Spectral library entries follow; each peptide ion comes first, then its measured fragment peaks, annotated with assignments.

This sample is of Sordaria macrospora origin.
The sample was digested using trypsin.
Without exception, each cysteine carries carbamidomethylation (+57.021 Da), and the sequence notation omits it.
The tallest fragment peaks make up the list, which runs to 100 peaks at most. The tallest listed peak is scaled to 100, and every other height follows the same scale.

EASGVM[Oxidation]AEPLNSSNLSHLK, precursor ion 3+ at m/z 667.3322
	143.080:2.0
	147.112:6.5 <y(1)>
	149.045:2.5
	155.081:12.0
	157.133:4.9
	171.077:2.5
	173.092:19.8 <a(2)>
	183.076:8.1 <b(2)-H2O>
	183.150:12.1 <PL-CO internal>
	185.129:9.7
	188.103:7.7
	191.084:3.0 <M[Oxidation]A-CO internal>
	201.086:13.2 <b(2)>
	211.144:7.0 <PL internal>
	216.098:14.3 <ASG internal>
	216.135:2.0
	219.080:18.7 <M[Oxidation]A internal>
	225.042:3.0
	226.119:2.0 <SGV-H2O internal>
	239.094:3.9
	244.128:6.0 <SGV internal>
	252.096:3.5
	260.197:2.1 <y(2)>
	262.140:2.3
	270.109:6.7 <b(3)-H2O>
	281.125:2.3
	284.124:3.4
	304.132:7.5 <GVM[Oxidation] internal>
	309.119:11.5
	325.187:10.6 <PLN internal>
	327.130:16.8 <b(4)-H2O>
	341.014:2.5
	348.122:23.7 <M[Oxidation]AE internal>
	355.069:9.7
	359.028:42.4
	363.186:3.4
	380.190:2.2
	391.163:6.9 <SGVM[Oxidation] internal>
	397.253:6.3 <y(3)>
	398.204:19.3
	412.217:2.9 <PLNS internal>
	426.197:17.9 <b(5)-H2O>
	429.086:9.9
	443.241:2.9 <y(8) 2+>
	444.202:2.9 <b(5)>
	455.311:3.3
	462.201:2.5
	476.273:6.1
	484.289:14.5 <y(4)>
	500.266:2.2 <y(9) 2+>
	527.244:3.0 <b(6)-CH4SO>
	551.244:2.3
	573.230:14.4 <b(6)-H2O>
	575.343:2.2
	591.246:12.9 <b(6)>
	597.366:8.4 <y(5)>
	603.316:3.6
	605.335:27.8 <y(11) 2+>
	635.794:2.6
	643.270:2.3
	644.267:4.1 <b(7)-H2O>
	652.342:2.9
	662.284:2.4 <b(7)>
	688.299:2.5
	697.387:6.2
	705.363:2.8 <y(13) 2+>
	709.323:2.4
	711.410:9.2 <y(6)>
	735.367:10.8
	755.295:2.1
	761.385:22.5
	770.381:2.8 <y(14)-NH3 2+>
	773.312:6.3 <b(8)-H2O>
	778.881:7.4 <y(14) 2+>
	791.314:6.5 <b(8)>
	796.411:2.5
	797.397:2.7
	798.443:17.1 <y(7)>
	812.402:2.3
	876.407:8.1
	885.477:36.2 <y(8)>
	898.430:22.2
	977.451:5.7
	981.496:4.7 <y(9)-H2O>
	982.485:8.6 <y(9)-NH3>
	999.518:43.6 <y(9)>
	1003.366:2.4
	1014.509:3.1
	1061.497:7.6
	1063.553:4.6
	1103.404:5.3
	1112.606:3.6 <y(10)>
	1118.521:28.2
	1149.537:5.3
	1191.634:31.8 <y(11)-H2O>
	1192.612:9.5 <y(11)-NH3>
	1209.657:100.0 <y(11)>
	1320.684:7.1 <y(12)-H2O>
	1338.687:4.6 <y(12)>
	1409.703:7.3
Probability: 99%

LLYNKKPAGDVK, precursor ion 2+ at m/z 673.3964
	110.072:1.7
	124.325:1.6
	126.405:2.3
	126.420:3.0
	126.429:1.6
	126.440:2.2
	129.102:51.0 <y(1)-H2O>
	130.086:14.6 <y(1)-NH3>
	136.076:33.4 <Y immonium>
	147.113:36.4 <y(1)>
	198.365:2.6
	198.382:1.7
	199.181:67.6 <a(2)>
	216.135:2.1
	226.119:9.5 <PAG internal>
	227.175:51.0 <b(2)>
	228.171:1.9 <y(2)-H2O>
	243.146:15.0 <NK internal>
	246.181:88.0 <y(2)>
	249.159:4.4
	250.122:1.7
	257.198:8.5 <KK internal>
	278.114:17.0 <YN internal>
	341.146:6.7 <PAGD internal>
	345.222:2.1
	371.239:1.8 <NKK internal>
	389.182:9.5
	390.239:7.4 <b(3)>
	404.447:2.2
	406.211:8.1 <YNK internal>
	418.230:6.7 <y(4)>
	440.215:3.4 <PAGDV internal>
	469.245:3.1
	478.781:10.8 <y(9) 2+>
	489.270:4.3 <y(5)>
	499.263:2.0
	502.268:2.6
	504.283:8.3 <b(4)>
	534.307:4.5
	551.308:2.0 <y(10)-H2O 2+>
	551.794:4.4 <y(10)-NH3 2+>
	560.311:55.8 <y(10) 2+>
	568.308:10.2 <y(6)-H2O>
	586.318:100.0 <y(6)>
	597.333:4.1
	608.343:3.8 <y(11)-NH3 2+>
	615.351:3.5 <b(5)-NH3>
	616.849:25.8 <y(11) 2+>
	632.376:3.2 <b(5)>
	664.388:7.9 <parent-H2O 2+>
	664.885:13.7 <parent-NH3 2+>
	696.404:13.2 <y(7)-H2O>
	711.376:4.6
	714.413:50.6 <y(7)>
	743.442:5.2 <b(6)-NH3>
	760.470:16.4 <b(6)>
	810.443:4.9
	820.950:3.7
	842.513:24.3 <y(8)>
	874.435:18.0
	939.525:4.6 <y(9)-NH3>
	956.548:28.7 <y(9)>
	973.516:22.5
	991.559:3.0
	1083.597:6.2
	1100.609:57.4 <b(10)>
	1119.614:41.9 <y(10)>
	1199.666:5.6 <b(11)>
Probability: 99%

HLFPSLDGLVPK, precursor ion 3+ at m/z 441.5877
	101.059:8.2
	110.072:9.1 <H immonium>
	111.044:16.1
	120.081:4.1 <F immonium>
	123.414:1.9
	126.433:3.0
	126.445:3.3
	126.458:2.5
	126.477:2.9
	129.055:25.8
	129.102:13.0 <y(1)-H2O>
	136.075:10.8
	138.215:2.1
	147.065:25.4
	147.113:10.7 <y(1)>
	165.055:4.3
	166.579:2.3
	173.127:2.3 <SL-CO internal>
	175.119:4.5
	182.081:8.0
	189.065:2.4
	197.129:2.8 <VP internal>
	201.123:10.9 <SL internal>
	217.139:2.6
	223.154:10.2 <a(2)>
	226.154:16.7 <y(2)-H2O>
	229.119:11.1 <LD internal>
	244.165:100.0 <y(2)>
	245.130:2.4 <FP internal>
	246.158:4.9
	251.150:46.5 <b(2)>
	258.146:4.1
	268.652:5.9
	269.122:2.5
	286.139:22.7 <LDG internal>
	296.160:3.1
	300.212:2.4
	325.195:9.5
	332.158:4.1 <FPS internal>
	343.234:10.6 <y(3)>
	359.241:5.8
	380.209:42.7 <b(3)-H2O>
	398.218:59.0 <b(3)>
	411.190:3.8
	472.321:5.0
	504.578:3.6
	513.339:13.5 <y(5)>
	532.268:3.3
	564.294:30.5 <b(5)-H2O>
	582.304:28.5 <b(5)>
	587.349:4.1
	628.366:33.6 <y(6)>
	671.110:4.2
	741.447:4.1 <y(7)>
Probability: 99%

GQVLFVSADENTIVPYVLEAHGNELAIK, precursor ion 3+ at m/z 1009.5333
	213.154:3.3
	219.149:2.1 <FV-CO internal>
	233.165:1.9 <LF-CO internal>
	240.134:1.4
	245.076:1.2 <DE internal>
	247.144:1.2 <FV internal>
	260.196:1.7 <y(2)>
	261.124:1.6 <PY internal>
	261.160:3.1 <LF internal>
	285.155:24.1 <b(3)>
	299.171:1.2
	311.171:1.2 <NTI-H2O internal>
	315.207:1.8
	329.181:1.4 <NTI internal>
	331.233:1.5 <y(3)>
	333.156:2.8
	339.203:1.9
	353.218:1.8
	359.118:1.3 <DEN internal>
	360.232:4.3
	370.244:1.6 <a(4)>
	387.201:3.4
	398.240:5.9 <b(4)>
	432.224:4.0
	440.214:1.5
	442.156:2.6
	444.316:1.6 <y(4)>
	446.240:2.0
	452.286:1.3
	459.294:1.1 <VLFV internal>
	460.165:2.7 <DENT internal>
	486.271:1.2
	500.287:4.7
	517.187:1.3
	517.311:3.2 <a(5)>
	528.285:3.1 <b(5)-NH3>
	531.204:1.7
	545.310:6.8 <b(5)>
	555.243:2.5
	573.249:1.6
	582.216:2.1
	583.207:1.1
	599.360:2.5
	600.225:4.8
	616.373:1.5
	618.235:2.7
	626.276:1.4
	627.360:2.1 <b(6)-NH3>
	644.380:3.4 <b(6)>
	654.301:1.2
	672.313:1.6
	695.300:2.5
	696.288:1.7
	713.307:4.1
	714.296:2.9
	731.314:1.4
	744.425:5.5 <y(7)>
	794.360:1.2
	795.351:2.1
	810.404:1.3
	812.379:3.2
	813.369:4.6
	830.393:2.6
	881.482:9.1 <y(8)>
	935.459:1.2
	952.517:6.9 <y(9)>
	1081.558:5.7 <y(10)>
	1110.523:2.2
	1111.511:1.3
	1192.100:1.6 <y(22) 2+>
	1192.606:3.1 <y(22) 2+ M+1>
	1194.651:10.9 <y(11)>
	1223.590:3.3
	1242.152:2.3
	1293.708:2.8 <y(12)>
	1294.664:5.5
	1295.644:2.5
	1315.668:1.9
	1393.696:2.2
	1407.734:5.3
	1456.747:1.7 <b(14)-NH3>
	1457.780:1.1
	1507.775:1.1
	1535.835:2.2 <y(14)-H2O>
	1536.807:3.1 <y(14)-NH3>
	1537.781:1.8
	1553.837:100.0 <y(14)>
	1555.820:9.5
	1652.896:33.1 <y(15)>
	1765.976:5.2 <y(16)>
	1867.003:2.1 <y(17)>
Probability: 99%

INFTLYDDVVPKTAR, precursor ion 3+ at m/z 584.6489
	126.500:1.9
	129.102:9.9
	130.086:1.5
	136.076:23.7 <Y immonium>
	141.102:2.7
	147.113:3.2
	159.091:2.2
	169.133:4.5 <VP-CO internal>
	175.118:10.9 <y(1)>
	176.107:2.0
	183.113:13.3
	183.149:4.3
	185.164:2.2
	187.108:2.1
	187.144:17.7 <TL-CO internal>
	191.119:1.1
	197.129:4.0 <VP internal>
	199.180:1.3
	200.139:8.2 <a(2)>
	201.123:1.2
	207.112:4.7
	211.107:14.6 <b(2)-NH3>
	211.144:3.0
	213.159:1.5
	215.139:7.7 <TL internal>
	217.098:2.4
	217.902:1.1
	219.113:1.5
	221.128:7.2 <FT-CO internal>
	226.155:2.0 <PK internal>
	228.134:43.0 <b(2)>
	231.113:8.8 <FT-H2O internal>
	233.167:1.0
	234.122:8.5 <NF-CO internal>
	245.093:1.1
	246.156:1.2 <y(2)>
	249.125:8.1 <FT internal>
	249.159:9.3 <LY-CO internal>
	261.160:1.2
	262.120:9.3 <NF internal>
	277.154:1.3 <LY internal>
	286.679:6.0 <y(5) 2+>
	288.202:4.1
	299.171:1.6
	330.132:4.7 <DDV internal>
	330.181:9.3 <y(3)-NH3>
	344.197:10.2
	345.155:10.7 <NFT-H2O internal>
	347.203:3.2 <y(3)>
	358.176:2.4 <b(3)-NH3>
	360.291:1.1
	362.211:1.7
	363.165:3.7 <NFT internal>
	375.200:4.2 <b(3)>
	392.183:1.6 <LYD internal>
	394.124:11.9 <YDD internal>
	413.216:2.1
	429.196:1.4 <DDVV internal>
	431.231:3.2
	439.225:1.7
	441.213:2.7
	443.264:8.6 <y(8) 2+>
	458.238:3.9 <b(4)-H2O>
	459.225:5.5 <b(4)-NH3>
	465.197:2.7
	472.293:2.0
	476.250:1.8 <b(4)>
	493.192:7.2 <YDDV internal>
	497.275:1.8
	507.207:2.2 <LYDD internal>
	555.323:2.9 <y(5)-NH3>
	559.281:1.4
	572.351:100.0 <y(5)>
	578.279:2.4
	582.307:15.1 <y(10) 2+>
	606.278:2.2
	638.853:9.4 <y(11) 2+>
	639.339:2.3
	671.423:36.8 <y(6)>
	689.364:8.2 <y(12) 2+>
	770.492:22.9 <y(7)>
	795.381:2.0
	805.396:1.8
	837.447:2.1
	885.517:27.6 <y(8)>
	908.425:1.9
	971.524:4.7
	982.544:2.3 <y(9)-H2O>
	1000.543:52.9 <y(9)>
	1081.565:3.3
	1145.567:2.5
	1163.605:55.8 <y(10)>
	1276.692:17.4 <y(11)>
	1377.738:3.7 <y(12)>
Probability: 99%